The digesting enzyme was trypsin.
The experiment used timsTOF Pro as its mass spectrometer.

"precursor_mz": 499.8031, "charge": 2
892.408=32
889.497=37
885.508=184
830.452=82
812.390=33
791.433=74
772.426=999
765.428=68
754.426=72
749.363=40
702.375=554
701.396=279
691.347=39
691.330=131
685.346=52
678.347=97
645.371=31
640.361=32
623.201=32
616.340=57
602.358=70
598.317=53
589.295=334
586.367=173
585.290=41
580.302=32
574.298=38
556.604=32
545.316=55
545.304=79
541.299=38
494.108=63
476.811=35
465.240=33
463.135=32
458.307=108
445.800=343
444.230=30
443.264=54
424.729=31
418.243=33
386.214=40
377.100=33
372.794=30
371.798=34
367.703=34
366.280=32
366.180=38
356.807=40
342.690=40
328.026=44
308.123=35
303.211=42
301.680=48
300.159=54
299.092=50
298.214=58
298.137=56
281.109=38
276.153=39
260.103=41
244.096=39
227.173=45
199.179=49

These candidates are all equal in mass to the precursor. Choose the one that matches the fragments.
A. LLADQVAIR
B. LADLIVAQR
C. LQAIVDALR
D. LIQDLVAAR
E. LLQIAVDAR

Option A.

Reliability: 99%
Annotated peaks: [(199.179, "a2"), (227.173, "b2"), (298.214, "b3"), (342.690, "y6-17^2"), (443.264, "y8^2"), (458.307, "y4"), (541.299, "b5"), (586.367, "y5"), (640.361, "b6"), (701.396, "y6"), (754.426, "y7-18"), (772.426, "y7"), (885.508, "y8")]